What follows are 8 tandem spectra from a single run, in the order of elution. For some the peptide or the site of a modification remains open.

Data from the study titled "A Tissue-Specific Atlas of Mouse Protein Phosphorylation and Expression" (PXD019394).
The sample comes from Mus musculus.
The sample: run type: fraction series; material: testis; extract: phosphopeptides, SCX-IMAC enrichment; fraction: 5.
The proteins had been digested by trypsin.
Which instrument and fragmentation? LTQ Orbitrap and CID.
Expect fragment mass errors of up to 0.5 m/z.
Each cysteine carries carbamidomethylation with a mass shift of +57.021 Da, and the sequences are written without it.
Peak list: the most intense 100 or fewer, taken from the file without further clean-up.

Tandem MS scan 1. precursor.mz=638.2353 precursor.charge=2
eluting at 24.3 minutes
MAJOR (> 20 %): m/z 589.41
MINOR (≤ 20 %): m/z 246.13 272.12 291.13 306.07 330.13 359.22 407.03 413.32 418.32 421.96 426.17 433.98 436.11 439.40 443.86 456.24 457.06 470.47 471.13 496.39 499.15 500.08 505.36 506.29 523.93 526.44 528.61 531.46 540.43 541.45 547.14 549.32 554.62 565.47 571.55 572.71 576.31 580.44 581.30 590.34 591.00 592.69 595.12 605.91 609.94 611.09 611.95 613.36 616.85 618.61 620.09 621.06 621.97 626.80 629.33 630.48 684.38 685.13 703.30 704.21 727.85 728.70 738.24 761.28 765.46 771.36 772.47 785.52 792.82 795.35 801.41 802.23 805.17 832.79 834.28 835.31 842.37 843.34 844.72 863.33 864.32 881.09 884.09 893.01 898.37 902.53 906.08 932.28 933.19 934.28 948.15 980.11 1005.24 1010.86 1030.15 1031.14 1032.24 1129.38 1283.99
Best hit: S[Phospho]VSAS[Phospho]HEGDVK (75%); else S[Phospho]VS[Phospho]ASHEGDVK (15%)
Identified fragments for the first candidate:
y9^2 505.36
prec-H3PO4^2 589.41
prec-H2O^2 629.33
b9-H3PO4 932.28
b9-H3PO4 iso1 933.19
b9 1030.15
b9 iso1 1031.14

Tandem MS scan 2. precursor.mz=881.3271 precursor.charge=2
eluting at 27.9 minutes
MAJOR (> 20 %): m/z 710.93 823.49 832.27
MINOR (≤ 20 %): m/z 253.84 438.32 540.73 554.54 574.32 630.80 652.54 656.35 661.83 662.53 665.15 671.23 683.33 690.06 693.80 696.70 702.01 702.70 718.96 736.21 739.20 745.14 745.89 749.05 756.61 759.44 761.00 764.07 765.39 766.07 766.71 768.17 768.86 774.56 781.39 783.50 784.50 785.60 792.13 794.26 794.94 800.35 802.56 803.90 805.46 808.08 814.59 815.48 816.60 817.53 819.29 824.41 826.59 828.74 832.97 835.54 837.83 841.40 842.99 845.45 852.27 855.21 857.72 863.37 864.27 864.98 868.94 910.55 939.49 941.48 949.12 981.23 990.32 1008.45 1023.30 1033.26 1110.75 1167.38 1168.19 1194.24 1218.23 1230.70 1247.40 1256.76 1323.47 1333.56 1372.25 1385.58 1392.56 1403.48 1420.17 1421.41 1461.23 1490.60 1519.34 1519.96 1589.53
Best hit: SSS[Phospho]PRGEASS[Phospho]LNGESH (65%); else SSS[Phospho]PRGEASSLNGES[Phospho]H (25%); else SSS[Phospho]PRGEAS[Phospho]SLNGESH (5%)
Identified fragments for the first candidate:
y13-H3PO4^2 661.83
y13-H2O^2 702.01
y13^2 710.93
b7 781.39
y14-H2O^2 785.60
y14^2 794.26
y7-H2O 805.46
y7 823.49
y7 iso1 824.41
prec-H3PO4^2 832.27
b10-H3PO4 1008.45
b14-H3PO4 1421.41

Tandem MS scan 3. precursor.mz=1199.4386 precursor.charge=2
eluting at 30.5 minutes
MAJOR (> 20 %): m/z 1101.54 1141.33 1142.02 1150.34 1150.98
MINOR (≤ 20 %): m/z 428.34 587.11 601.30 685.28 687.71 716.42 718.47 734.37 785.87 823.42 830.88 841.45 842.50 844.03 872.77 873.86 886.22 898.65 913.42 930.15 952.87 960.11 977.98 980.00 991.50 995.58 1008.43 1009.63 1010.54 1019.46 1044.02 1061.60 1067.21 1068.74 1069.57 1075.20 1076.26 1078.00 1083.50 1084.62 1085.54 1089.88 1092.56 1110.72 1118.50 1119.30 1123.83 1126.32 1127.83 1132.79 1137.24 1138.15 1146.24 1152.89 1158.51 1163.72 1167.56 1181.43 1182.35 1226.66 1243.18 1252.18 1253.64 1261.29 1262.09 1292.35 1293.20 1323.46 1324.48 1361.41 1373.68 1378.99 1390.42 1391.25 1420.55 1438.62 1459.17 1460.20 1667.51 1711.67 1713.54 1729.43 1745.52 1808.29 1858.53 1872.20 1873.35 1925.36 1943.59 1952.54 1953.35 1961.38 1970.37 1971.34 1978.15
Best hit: SGS[Phospho]EDEM[Oxidation]KDADES[Phospho]PGSGDAPLK (70%); else S[Phospho]GSEDEM[Oxidation]KDADES[Phospho]PGSGDAPLK (25%)
Identified fragments for the first candidate:
y4 428.34
b6-H3PO4 587.11
y9-H2O 823.42
y9 841.45
y9 iso1 842.50
b8 960.11
y10 1008.43
y10 iso1 1009.63
y19^2 1044.02
b9 1075.20
b9 iso1 1076.26
y20-H2O^2 or a10 1118.50
y11 1137.24
y11 iso1 1138.15
b10 1146.24
prec-H3PO4^2 1150.34
b11 1261.29
b11 iso1 1262.09
b12-H3PO4 1292.35
b12-H3PO4 iso1 1293.20
y13 1323.46
y13 iso1 1324.48
b12 1390.42
b12 iso1 1391.25
b13-H3PO4 1459.17
b13-H3PO4 iso1 1460.20
y16 1713.54
b19-H3PO4 1943.59
b18-H2O 1952.54
b18 1970.37
b18 iso1 1971.34

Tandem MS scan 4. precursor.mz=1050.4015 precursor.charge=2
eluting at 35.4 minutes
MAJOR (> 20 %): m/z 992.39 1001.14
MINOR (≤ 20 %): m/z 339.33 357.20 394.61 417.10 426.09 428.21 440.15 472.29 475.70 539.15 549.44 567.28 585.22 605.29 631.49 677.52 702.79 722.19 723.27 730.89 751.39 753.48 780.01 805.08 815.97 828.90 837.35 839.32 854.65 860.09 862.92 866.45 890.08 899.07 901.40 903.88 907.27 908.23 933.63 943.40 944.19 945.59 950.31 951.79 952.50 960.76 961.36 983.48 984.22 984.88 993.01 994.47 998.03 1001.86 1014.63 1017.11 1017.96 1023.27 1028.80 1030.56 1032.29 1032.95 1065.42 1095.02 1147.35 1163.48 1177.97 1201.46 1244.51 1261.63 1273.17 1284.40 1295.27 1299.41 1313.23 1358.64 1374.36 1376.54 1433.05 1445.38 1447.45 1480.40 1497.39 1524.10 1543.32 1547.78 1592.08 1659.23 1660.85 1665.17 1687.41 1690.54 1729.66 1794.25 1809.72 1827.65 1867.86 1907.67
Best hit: EANELS[Phospho]DS[Phospho]AGEDHPAELR (90%)
Elemental formula: C78H124N24O40P2; Theoretical neutral mass: 2098.7882 Da; Precursor mass error: +0.1 ppm; Cleavages seen: 4 of 17; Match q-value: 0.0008
Identified fragments:
b5-H2O 539.15
y6 722.19
y6 iso1 723.27
b8-H3PO4 908.23
y16^2 950.31
prec-H3PO4^2 1001.14
y11 1261.63
y13 1543.32
b17-H3PO4 1827.65

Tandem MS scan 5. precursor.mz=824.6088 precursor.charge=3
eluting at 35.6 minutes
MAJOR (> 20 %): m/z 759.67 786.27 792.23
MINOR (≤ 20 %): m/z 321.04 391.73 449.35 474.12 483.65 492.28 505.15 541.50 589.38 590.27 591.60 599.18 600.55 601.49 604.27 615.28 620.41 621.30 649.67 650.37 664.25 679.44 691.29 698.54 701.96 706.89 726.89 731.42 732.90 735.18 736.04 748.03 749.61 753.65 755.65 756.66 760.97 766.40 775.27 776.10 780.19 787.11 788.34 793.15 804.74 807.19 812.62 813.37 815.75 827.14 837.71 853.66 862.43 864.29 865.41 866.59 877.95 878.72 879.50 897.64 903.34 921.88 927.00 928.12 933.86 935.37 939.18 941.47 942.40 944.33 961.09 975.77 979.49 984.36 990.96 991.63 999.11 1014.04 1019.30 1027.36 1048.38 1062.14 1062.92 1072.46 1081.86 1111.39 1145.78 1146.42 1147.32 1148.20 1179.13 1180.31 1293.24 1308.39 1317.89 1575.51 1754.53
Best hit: [Acetyl]-MHGHGGYDS[Phospho]DFS[Phospho]DDEQGGGSSK (75%); else [Acetyl]-MHGHGGY[Phospho]DSDFS[Phospho]DDEQGGGSSK (20%)
Identified fragments for the first candidate:
b8^2 449.35
b9-H3PO4^2 483.65
y6 492.28
b10^2 590.27
y7 620.41
y7 iso1 621.30
b12-H3PO4^2 698.54
prec-H3PO4^3 792.23
b13^2 804.74
b14-H3PO4^2 813.37
b15-H3PO4^2 877.95
b15^2 927.00
b16^2 990.96
y11 1146.42
y11 iso1 1147.32

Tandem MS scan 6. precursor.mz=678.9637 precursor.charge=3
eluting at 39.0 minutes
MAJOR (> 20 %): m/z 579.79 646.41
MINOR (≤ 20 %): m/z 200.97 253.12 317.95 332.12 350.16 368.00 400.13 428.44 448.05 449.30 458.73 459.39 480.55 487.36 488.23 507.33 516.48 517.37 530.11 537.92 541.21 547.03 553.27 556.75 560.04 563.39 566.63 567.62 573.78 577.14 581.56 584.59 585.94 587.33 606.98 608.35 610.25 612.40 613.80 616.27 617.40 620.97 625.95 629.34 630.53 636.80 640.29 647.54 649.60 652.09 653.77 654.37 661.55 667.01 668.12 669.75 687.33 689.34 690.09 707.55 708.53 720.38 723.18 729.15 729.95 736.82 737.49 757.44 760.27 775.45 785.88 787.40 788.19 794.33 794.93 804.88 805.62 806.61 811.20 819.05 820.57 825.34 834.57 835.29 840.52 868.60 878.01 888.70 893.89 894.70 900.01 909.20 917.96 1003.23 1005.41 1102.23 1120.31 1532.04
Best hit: SLS[Phospho]PLSGT[Phospho]TDTKAESPAGR (45%); else SLS[Phospho]PLS[Phospho]GTTDTKAESPAGR (20%); else SLS[Phospho]PLSGTT[Phospho]DTKAESPAGR (10%); else S[Phospho]LSPLSGT[Phospho]TDTKAESPAGR (5%)
Identified fragments for the first candidate:
y9^2 458.73
y5 487.36
y5 iso1 488.23
y11^2 566.63
y17-H3PO4^3 579.79
y17^3 612.40
y13-H3PO4^2 636.80
prec-H3PO4^3 646.41
y16-H2O^2 825.34
y16^2 834.57
y17^2 917.96

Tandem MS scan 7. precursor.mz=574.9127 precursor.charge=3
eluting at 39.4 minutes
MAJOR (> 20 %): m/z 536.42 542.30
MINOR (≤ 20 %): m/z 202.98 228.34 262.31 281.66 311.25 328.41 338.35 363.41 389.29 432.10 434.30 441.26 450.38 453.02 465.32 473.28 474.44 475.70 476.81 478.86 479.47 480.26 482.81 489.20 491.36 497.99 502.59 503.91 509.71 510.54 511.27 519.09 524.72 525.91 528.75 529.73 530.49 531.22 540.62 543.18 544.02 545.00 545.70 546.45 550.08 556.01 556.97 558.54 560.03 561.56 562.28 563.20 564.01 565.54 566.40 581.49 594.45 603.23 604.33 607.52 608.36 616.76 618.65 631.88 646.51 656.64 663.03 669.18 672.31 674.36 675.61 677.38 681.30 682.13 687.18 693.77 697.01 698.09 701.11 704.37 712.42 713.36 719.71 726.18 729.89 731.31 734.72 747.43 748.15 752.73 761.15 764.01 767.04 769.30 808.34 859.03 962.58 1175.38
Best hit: RFS[Phospho]ES[Phospho]PPSALQTSR (85%); else RFS[Phospho]ESPPS[Phospho]ALQTSR (10%)
Elemental formula: C66H109N21O29P2; Theoretical neutral mass: 1721.7175 Da; Precursor mass error: -0.7 ppm; Cleavages seen: 4 of 13; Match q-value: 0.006
Identified fragments for the first candidate:
y3 363.41
y9^2 478.86
y4 491.36
prec-H3PO4^3 542.30
y5 604.33
b11-H3PO4^2 631.88
b5-H3PO4 669.18

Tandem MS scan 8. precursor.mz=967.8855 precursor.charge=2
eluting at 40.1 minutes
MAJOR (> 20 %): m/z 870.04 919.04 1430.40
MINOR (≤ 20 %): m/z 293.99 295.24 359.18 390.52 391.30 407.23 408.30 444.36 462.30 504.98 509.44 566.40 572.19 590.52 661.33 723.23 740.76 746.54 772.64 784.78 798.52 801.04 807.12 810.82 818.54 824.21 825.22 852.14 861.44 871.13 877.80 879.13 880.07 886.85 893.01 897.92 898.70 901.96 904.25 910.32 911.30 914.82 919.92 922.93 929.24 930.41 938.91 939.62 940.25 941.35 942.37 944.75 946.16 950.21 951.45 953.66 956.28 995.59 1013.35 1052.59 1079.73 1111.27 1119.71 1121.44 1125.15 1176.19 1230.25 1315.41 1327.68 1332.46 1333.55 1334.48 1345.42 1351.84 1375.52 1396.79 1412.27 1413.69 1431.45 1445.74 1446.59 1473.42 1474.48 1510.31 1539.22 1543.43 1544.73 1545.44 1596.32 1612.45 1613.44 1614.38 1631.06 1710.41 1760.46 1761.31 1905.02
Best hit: S[Phospho]HSLPNS[Phospho]LDYAQASER (55%); else SHS[Phospho]LPNS[Phospho]LDYAQASER (40%)
Identified fragments for the first candidate:
b3-H3PO4 293.99
b4-H3PO4 407.23
b4-H3PO4 iso1 408.30
y6 661.33
y7 824.21
prec-H3PO4^2 919.04
y8 939.62
y9 1052.59
b9 1111.27
y12-H3PO4 1332.46
y12 1430.40
y12 iso1 1431.45
y13-H3PO4 1445.74
b12 1473.42
b12 iso1 1474.48